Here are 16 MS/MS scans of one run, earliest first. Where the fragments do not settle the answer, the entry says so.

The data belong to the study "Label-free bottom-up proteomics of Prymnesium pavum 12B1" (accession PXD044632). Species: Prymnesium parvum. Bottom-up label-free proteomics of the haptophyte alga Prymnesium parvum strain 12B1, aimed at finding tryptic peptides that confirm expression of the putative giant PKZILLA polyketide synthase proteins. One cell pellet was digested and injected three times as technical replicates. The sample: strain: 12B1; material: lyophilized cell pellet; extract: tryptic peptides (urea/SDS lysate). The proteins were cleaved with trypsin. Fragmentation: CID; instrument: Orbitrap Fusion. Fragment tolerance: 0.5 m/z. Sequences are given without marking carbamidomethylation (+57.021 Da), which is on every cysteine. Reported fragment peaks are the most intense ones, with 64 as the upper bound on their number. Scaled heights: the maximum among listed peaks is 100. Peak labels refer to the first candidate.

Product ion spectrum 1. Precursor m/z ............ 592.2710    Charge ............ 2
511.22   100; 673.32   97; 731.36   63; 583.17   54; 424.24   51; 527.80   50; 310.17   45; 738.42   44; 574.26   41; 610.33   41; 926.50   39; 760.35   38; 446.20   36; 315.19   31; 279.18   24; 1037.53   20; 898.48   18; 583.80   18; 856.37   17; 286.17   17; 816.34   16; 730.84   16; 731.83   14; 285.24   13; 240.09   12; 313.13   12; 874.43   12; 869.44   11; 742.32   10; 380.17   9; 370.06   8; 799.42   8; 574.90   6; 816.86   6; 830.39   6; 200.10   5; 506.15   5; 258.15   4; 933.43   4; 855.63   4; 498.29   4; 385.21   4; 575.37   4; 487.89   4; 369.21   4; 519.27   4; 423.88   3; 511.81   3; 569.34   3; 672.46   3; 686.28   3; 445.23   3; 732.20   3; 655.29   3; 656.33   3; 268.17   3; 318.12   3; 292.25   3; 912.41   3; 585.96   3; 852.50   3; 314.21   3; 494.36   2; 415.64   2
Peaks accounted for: 310.17 y2 +YK, 424.24 y3 +N, 511.22 y4 +S, 610.33 y5 +V, 738.42 y6 +Q, 370.06 y6++, 869.44 y7 +M, 926.50 y8 +G, 527.80 y9++ +Q, 258.15 b2 +[Acetyl]-SQ, 315.19 b3 +G, 446.20 b4 +M, 574.26 b5 +Q, 673.32 b6 +V, 760.35 b7 +S, 874.43 b8 +N, 292.25 y2-H2O, 852.50 y7-NH3, 240.09 b2-H2O, 655.29 b6-H2O, 742.32 b7-H2O, 856.37 b8-H2O, 1037.53 b9 or y9-NH3, 583.17 p-H2O++
Sequences that fit:
- [Acetyl]-SQGMQVSNYK 99%
Theoretical neutral mass: 1182.5339 Da; Error: -5.5 ppm

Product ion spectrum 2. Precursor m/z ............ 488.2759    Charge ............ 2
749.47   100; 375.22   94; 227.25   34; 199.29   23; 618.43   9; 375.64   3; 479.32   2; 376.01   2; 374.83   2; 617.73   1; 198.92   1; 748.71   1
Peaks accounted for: 749.47 y7, 375.22 y7++, 227.25 b2 +LI, 199.29 a2, 479.32 p-H2O++
Sequences that fit:
- LIPTFEAGK 60%
- none of these 40%

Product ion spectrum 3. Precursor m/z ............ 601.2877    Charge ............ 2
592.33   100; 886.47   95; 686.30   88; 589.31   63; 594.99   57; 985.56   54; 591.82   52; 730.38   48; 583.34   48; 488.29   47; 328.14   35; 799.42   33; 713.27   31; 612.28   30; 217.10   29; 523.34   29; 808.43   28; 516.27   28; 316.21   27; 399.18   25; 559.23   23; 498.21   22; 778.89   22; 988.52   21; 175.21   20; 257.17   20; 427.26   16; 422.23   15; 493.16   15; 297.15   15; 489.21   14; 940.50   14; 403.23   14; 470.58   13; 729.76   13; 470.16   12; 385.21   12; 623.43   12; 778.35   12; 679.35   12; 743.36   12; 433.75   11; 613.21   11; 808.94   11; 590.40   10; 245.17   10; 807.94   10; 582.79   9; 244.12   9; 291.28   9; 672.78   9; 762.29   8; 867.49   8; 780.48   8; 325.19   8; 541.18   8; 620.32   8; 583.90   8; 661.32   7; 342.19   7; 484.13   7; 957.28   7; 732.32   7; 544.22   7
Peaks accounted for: 291.28 y3 +GSK, 422.23 y4 +M, 523.34 y5 +T, 686.30 y6 +Y, 799.42 y7 +L, 886.47 y8 +S, 985.56 y9 +V, 217.10 b2 +TD, 316.21 b3 +V, 403.23 b4 +S, 516.27 b5 +L, 679.35 b6 +Y, 780.48 b7 +T, 385.21 b4-H2O, 498.21 b5-H2O, 661.32 b6-H2O, 940.50 a9, 592.33 p-H2O++
Sequences that fit:
- TDVSLYTMGSK 99%
Theoretical neutral mass: 1200.5696 Da; Error: -7.3 ppm

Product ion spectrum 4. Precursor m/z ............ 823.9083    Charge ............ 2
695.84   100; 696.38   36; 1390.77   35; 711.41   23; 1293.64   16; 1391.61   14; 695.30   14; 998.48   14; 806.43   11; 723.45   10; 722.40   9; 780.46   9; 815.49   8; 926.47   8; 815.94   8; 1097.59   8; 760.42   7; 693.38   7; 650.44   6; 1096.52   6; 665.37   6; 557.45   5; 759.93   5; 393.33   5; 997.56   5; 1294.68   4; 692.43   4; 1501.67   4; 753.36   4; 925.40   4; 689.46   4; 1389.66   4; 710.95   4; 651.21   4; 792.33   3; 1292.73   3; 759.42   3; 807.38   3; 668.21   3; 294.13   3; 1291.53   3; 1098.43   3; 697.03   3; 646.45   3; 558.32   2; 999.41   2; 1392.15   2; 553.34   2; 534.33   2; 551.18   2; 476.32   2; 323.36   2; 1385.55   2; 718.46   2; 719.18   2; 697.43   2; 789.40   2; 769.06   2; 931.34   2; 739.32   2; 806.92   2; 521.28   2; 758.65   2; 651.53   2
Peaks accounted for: 393.33 y3 +FVK, 722.40 y7, 997.56 y9 +CD, 1292.73 y12 +PVV, 1389.66 y13 +P, 695.84 y13++, 759.42 y14++ +K, 650.44 b6, 925.40 b8 +CD
Sequences that fit:
- [Acetyl]-SKPPVVCDNGTGFVK 90%
Theoretical neutral mass: 1645.8134 Da; Error: -6.9 ppm

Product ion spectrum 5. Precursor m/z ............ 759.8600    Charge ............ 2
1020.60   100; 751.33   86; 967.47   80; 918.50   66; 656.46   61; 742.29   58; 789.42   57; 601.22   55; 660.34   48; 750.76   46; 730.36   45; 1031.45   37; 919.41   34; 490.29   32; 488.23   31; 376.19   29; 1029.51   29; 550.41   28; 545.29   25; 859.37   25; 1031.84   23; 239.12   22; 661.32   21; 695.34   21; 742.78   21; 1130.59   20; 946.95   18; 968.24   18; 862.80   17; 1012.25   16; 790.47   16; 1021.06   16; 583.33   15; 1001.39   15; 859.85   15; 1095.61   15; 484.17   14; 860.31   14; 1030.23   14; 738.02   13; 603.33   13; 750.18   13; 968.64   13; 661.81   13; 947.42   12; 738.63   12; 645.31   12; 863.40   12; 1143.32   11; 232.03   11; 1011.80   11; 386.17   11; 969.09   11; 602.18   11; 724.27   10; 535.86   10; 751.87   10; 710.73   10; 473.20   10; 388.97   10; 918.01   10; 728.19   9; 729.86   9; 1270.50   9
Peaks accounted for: 232.03 y2 +GR, 376.19 y4 +GS, 490.29 y5 +N, 603.33 y6 +L, 660.34 y7 +G, 789.42 y8 +E, 918.50 y9 +E, 1031.45 y10 +L, 1130.59 y11 +V, 488.23 b4, 601.22 b5 +L, 730.36 b6 +E, 859.37 b7 +E, 1029.51 b9 +GL, 473.20 y5-NH3, 583.33 b5-H2O, 1270.50 b12-NH3, 751.33 p-H2O++, 602.18 b5 13C, 661.32 y7 13C, 790.47 y8 13C, 919.41 y9 13C
Sequences that fit:
- MEQVLEEGLNGSGR 99%
Theoretical neutral mass: 1517.7144 Da; Error: -5.9 ppm

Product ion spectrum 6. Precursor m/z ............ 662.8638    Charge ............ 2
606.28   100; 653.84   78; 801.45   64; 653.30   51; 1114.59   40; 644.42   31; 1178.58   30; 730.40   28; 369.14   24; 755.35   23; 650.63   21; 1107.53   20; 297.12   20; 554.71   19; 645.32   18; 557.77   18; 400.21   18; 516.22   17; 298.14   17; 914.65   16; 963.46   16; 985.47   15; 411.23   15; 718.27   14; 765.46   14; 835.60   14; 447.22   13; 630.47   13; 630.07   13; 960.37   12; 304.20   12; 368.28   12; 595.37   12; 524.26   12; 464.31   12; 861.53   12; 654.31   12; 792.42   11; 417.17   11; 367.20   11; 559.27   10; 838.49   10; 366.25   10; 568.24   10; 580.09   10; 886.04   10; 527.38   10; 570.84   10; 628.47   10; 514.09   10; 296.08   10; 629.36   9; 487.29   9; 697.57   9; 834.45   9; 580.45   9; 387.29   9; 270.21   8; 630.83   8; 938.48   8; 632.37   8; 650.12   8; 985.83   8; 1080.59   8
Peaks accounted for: 464.31 y4, 730.40 y6 +HE, 801.45 y7 +A, 914.65 y8 +L, 985.47 y9 +A, 1114.59 y10 +E, 557.77 y10++, 606.28 y11++ +P, 411.23 b4, 524.26 b5 +L, 595.37 b6 +A, 861.53 b8 +HE, 1107.53 b10 +VF, 1178.58 b11 +A, 447.22 y4-NH3, 653.84 p-H2O++
Sequences that fit:
- IPEALAHEVFAK 99%
Theoretical neutral mass: 1323.7187 Da; Error: -4.3 ppm

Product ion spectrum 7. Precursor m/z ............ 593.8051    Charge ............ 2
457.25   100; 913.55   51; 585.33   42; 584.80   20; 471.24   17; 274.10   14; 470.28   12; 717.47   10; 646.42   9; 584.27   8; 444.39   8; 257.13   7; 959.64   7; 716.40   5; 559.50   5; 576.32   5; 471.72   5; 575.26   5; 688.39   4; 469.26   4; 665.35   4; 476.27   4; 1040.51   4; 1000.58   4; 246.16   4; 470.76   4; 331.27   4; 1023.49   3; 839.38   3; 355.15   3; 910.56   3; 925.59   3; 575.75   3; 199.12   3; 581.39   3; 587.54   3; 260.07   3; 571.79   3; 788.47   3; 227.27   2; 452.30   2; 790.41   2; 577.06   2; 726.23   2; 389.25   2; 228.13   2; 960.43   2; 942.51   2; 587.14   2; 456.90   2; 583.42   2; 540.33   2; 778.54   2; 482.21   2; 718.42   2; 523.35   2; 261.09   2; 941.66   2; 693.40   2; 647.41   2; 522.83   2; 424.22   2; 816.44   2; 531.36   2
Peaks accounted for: 331.27 y3 +AIK, 444.39 y4 +I, 559.50 y5 +D, 688.39 y6 +E, 913.55 y8 +PQ, 457.25 y8++, 1000.58 y9 +S, 274.10 b2 +WS, 1040.51 b9, 482.21 b4-NH3, 726.23 b6-NH3, 839.38 b7-NH3, 1023.49 b9-NH3, 246.16 a2, 471.24 a4, 584.80 p-H2O++
Sequences that fit:
- WSPQEDIAIK 99%
Theoretical neutral mass: 1185.6030 Da; Error: -6.2 ppm

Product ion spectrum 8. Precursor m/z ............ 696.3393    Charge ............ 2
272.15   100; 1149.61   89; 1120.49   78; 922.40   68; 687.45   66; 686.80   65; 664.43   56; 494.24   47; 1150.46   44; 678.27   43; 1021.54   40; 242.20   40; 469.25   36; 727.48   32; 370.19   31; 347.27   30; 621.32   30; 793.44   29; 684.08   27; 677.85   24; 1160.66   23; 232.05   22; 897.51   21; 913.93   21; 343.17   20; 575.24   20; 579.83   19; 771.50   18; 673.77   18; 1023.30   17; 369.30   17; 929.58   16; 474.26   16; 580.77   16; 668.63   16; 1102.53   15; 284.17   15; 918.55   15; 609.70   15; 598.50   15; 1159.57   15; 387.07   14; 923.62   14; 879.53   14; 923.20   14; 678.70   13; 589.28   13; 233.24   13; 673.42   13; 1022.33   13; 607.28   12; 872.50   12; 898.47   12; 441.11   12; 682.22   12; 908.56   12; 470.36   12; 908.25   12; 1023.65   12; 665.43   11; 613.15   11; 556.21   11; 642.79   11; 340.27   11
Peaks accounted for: 272.15 y2 +PR, 387.07 y3 +D, 474.26 y4 +S, 621.32 y5 +F, 908.56 y8 +SEA, 1023.30 y9 +D, 369.30 b4, 771.50 b8, 918.55 b9 +F, 1120.49 b11 +SD, 1102.53 b11-H2O, 687.45 p-H2O++
Sequences that fit:
- LAALDSEAFSDPR 99%
Theoretical neutral mass: 1390.6729 Da; Error: -6.3 ppm

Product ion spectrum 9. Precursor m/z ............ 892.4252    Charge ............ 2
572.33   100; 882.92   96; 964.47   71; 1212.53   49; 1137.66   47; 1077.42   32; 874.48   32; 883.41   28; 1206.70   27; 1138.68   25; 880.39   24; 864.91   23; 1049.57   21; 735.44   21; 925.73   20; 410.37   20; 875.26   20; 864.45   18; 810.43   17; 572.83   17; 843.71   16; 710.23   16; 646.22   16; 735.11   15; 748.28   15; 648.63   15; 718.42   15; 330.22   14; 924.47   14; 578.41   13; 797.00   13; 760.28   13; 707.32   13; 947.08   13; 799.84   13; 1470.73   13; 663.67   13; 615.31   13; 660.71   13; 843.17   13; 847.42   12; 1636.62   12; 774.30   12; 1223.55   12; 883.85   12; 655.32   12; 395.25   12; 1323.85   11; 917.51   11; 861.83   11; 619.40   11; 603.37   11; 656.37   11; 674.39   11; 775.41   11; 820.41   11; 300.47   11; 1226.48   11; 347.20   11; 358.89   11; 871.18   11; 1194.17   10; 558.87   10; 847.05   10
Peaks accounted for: 347.20 y3 +TAR, 572.33 y5 +PQ, 735.44 y6 +Y, 964.47 y8 +ND, 1077.42 y9 +I, 1206.70 y10 +E, 1636.62 y14, 578.41 b5, 707.32 b6 +E, 820.41 b7 +I, 1049.57 b9 +ND, 1212.53 b10 +Y, 330.22 y3-NH3, 718.42 y6-NH3, 917.51 b8-NH3, 883.41 p-H2O++
Sequences that fit:
- FTSELEINDYPQTAR 99%
Theoretical neutral mass: 1782.8424 Da; Error: -3.7 ppm

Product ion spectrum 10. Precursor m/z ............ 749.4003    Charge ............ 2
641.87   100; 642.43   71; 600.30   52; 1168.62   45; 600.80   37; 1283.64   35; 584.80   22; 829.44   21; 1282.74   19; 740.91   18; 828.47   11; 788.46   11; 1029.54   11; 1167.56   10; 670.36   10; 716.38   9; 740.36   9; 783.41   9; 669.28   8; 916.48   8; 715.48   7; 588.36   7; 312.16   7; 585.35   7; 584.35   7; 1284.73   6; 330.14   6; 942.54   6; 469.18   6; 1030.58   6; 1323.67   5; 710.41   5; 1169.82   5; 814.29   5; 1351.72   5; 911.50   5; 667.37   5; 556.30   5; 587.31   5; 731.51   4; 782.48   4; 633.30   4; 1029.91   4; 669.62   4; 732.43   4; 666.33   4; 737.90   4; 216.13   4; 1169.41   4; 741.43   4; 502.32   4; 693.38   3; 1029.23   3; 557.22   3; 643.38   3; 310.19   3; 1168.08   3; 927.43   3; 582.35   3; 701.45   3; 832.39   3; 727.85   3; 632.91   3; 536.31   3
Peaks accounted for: 502.32 y4, 701.45 y6 +AQ, 788.46 y7 +S, 916.48 y8 +Q, 1029.54 y9 +L, 1282.74 y12 +PGV, 641.87 y12++, 216.13 b2 +SQ, 469.18 b5 +PGV, 582.35 b6 +L, 710.41 b7 +Q, 1323.67 b13, 1167.56 y11-H2O, 1168.62 y11-NH3, 693.38 b7-NH3, 584.80 y11-H2O++ or y11-NH3++, 740.36 p-H2O++
Sequences that fit:
- SQPGVLQSAQDLVR 99%
Theoretical neutral mass: 1496.7947 Da; Error: -5.8 ppm

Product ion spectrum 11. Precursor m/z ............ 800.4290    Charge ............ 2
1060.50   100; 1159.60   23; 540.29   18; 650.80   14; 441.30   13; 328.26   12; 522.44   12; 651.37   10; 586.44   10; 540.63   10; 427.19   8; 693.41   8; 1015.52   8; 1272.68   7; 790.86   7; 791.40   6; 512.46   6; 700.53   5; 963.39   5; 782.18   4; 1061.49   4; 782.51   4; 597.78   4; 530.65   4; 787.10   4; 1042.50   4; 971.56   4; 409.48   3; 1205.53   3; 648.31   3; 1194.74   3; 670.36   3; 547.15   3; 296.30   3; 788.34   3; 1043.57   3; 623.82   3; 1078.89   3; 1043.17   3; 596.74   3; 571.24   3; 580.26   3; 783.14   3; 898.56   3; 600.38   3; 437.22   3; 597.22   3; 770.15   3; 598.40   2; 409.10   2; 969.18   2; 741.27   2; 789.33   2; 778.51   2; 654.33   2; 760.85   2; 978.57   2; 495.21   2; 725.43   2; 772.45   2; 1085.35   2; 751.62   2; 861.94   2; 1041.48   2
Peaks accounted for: 648.31 y5, 963.39 y8 +SEV, 1060.50 y9 +P, 1159.60 y10 +V, 580.26 y10++, 1272.68 y11 +I, 693.41 y12++ +I, 328.26 b3 +TLI, 441.30 b4 +I, 540.29 b5 +V, 1042.50 y9-H2O, 522.44 b5-H2O, 512.46 a5, 791.40 p-H2O++, 1061.49 y9 13C
Sequences that fit:
- TLIIVPSEVQESER 90%
Theoretical neutral mass: 1598.8516 Da; Error: -5.1 ppm

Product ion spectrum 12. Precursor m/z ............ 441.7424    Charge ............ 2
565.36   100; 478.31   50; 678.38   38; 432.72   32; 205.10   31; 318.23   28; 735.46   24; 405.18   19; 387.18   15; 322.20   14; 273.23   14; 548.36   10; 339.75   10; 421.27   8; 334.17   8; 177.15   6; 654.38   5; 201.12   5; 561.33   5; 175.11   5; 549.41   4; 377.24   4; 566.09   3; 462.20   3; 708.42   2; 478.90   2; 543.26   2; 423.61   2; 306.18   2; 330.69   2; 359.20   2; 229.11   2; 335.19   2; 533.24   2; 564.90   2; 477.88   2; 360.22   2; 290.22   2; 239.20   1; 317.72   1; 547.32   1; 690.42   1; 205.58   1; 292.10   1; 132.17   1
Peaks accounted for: 175.11 y1 +R, 322.20 y2 +F, 421.27 y3 +V, 478.31 y4 +G, 565.36 y5 +S, 678.38 y6 +L, 339.75 y6++, 735.46 y7 +G, 205.10 b2 +FG, 318.23 b3 +L, 405.18 b4 +S, 462.20 b5 +G, 561.33 b6 +V, 708.42 b7 +F, 548.36 y5-NH3, 330.69 y6-H2O++, 359.20 y7-H2O++, 387.18 b4-H2O, 543.26 b6-H2O, 690.42 b7-H2O, 177.15 a2, 377.24 a4, 432.72 p-H2O++, 549.41 y5-NH3 13C
Sequences that fit:
- FGLSGVFR 99%
Theoretical neutral mass: 881.4759 Da; Error: -6.4 ppm

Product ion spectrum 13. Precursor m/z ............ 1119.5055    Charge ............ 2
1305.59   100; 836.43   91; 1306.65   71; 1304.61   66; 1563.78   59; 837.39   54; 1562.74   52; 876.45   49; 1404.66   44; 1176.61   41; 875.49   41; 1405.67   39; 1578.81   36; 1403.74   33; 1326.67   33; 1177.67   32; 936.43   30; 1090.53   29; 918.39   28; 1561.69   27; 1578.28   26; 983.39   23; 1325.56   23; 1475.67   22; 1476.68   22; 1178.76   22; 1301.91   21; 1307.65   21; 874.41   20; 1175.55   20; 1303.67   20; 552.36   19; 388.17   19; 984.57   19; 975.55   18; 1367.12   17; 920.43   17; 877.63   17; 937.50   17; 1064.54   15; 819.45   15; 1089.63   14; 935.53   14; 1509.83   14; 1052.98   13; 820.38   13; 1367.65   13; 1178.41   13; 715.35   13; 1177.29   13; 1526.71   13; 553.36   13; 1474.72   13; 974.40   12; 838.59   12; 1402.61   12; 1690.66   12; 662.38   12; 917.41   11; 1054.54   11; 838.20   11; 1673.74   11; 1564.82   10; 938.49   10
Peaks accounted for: 388.17 y3 +NVR, 874.41 y6 +CYY, 1175.55 y9 +SDV, 1303.67 y10 +Q, 1402.61 y11 +V, 1673.74 y14 +ISA, 836.43 b8, 935.53 b9 +V, 819.45 b8-NH3, 917.41 b9-H2O, 918.39 b9-NH3, 837.39 b8 13C
Sequences that fit:
- ATNYDISAVQSDVCYYNVR 90%
Theoretical neutral mass: 2237.0059 Da; Error: -4.2 ppm

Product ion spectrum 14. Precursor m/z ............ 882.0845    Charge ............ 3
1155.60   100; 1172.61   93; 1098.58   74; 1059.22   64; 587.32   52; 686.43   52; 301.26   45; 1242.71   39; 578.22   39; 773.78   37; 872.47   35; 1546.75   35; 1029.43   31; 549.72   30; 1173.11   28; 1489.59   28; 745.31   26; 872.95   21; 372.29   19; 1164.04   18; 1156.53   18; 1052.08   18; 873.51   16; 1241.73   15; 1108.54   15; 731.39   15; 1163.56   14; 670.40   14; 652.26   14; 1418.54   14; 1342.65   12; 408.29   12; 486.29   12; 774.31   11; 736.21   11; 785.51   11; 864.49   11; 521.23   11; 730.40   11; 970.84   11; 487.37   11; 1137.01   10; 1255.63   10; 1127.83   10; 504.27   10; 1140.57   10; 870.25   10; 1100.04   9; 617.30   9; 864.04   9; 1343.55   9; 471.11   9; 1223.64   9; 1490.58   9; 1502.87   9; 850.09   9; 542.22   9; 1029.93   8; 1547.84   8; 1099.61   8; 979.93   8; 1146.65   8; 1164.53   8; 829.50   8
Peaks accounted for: 301.26 y3 +PGK, 372.29 y4 +A, 486.29 y5 +N, 587.32 y6 +T, 686.43 y7 +V, 872.47 y8 +W, 1098.58 y10 +PE, 549.72 y10++, 1155.60 y11 +G, 1052.08 y19++, 1108.54 y20++ +L, 542.22 b6, 670.40 b7 +K, 785.51 b8 +D, 1140.57 b11 +PEE, 1255.63 b12 +D, 1342.65 b13 +S, 1489.59 b14 +F, 745.31 b14++, 1546.75 b15 +G, 773.78 b15++, 979.93 b18++ +PEW, 1029.43 b19++ +V, 1137.01 b21++ +TN, 1172.61 b22++ +A, 872.95 y16-H2O++, 864.49 b9-H2O, 1163.56 b22-H2O++, 1099.61 y10 13C, 1156.53 y11 13C, 1343.55 b13 13C, 1490.58 b14 13C, 1547.84 b15 13C
Sequences that fit:
- SGNGLLKDPEEDSFGPEWVTNAPGK 99%
Theoretical neutral mass: 2643.2453 Da; Error: -5.1 ppm

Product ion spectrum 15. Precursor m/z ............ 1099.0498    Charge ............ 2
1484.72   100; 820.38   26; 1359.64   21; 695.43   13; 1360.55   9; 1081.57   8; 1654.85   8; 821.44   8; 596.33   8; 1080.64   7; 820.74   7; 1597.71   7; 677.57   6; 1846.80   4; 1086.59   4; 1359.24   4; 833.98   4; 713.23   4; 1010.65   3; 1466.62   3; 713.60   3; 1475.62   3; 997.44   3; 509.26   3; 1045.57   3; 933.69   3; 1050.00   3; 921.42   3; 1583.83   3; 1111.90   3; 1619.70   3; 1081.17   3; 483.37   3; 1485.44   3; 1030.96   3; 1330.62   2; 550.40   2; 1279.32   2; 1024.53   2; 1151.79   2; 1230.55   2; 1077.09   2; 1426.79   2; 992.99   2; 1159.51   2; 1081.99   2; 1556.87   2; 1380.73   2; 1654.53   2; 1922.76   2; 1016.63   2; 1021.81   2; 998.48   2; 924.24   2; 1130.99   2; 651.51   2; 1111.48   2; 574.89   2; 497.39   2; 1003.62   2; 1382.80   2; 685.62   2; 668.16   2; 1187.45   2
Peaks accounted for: 509.26 y5, 596.33 y6 +S, 1010.65 y10, 1484.72 y14, 1597.71 y15 +L, 1654.85 y16 +G, 992.99 y20++, 1086.59 b11, 1466.62 y14-H2O, 1583.83 b16-H2O, 695.43 y7 or b8-H2O
Sequences that fit:
- LVTASAGLPFETGEEVSSFAGK 90%
Theoretical neutral mass: 2196.0950 Da; Error: -4.5 ppm

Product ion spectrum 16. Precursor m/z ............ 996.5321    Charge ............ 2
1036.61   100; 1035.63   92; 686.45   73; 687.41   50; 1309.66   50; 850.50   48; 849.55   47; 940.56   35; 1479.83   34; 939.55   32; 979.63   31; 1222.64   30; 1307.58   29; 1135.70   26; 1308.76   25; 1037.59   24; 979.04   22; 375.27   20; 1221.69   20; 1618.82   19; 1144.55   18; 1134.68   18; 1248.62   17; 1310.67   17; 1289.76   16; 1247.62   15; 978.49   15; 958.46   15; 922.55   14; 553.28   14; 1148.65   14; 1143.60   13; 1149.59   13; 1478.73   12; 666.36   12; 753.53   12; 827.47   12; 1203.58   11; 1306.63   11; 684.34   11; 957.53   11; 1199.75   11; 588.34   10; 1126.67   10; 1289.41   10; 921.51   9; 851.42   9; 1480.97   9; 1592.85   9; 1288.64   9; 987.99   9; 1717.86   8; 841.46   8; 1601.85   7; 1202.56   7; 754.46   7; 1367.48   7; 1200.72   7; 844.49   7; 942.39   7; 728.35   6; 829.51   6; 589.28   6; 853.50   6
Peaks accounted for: 375.27 y3 +VTR, 686.45 y6 +PTI, 849.55 y7 +Y, 978.49 y8 +E, 1035.63 y9 +G, 1134.68 y10 +V, 1221.69 y11 +S, 1308.76 y12 +S, 1478.73 y14 +GL, 684.34 b7, 957.53 b10 +SSV, 1143.60 b12 +GE, 1306.63 b13 +Y, 553.28 b6-H2O, 666.36 b7-H2O, 753.53 b8-H2O, 841.46 b9-NH3, 939.55 b10-H2O, 1288.64 b13-H2O
Sequences that fit:
- ELSALGLSSVGEYPTIVTR 99%
Theoretical neutral mass: 1991.0575 Da; Error: -4.0 ppm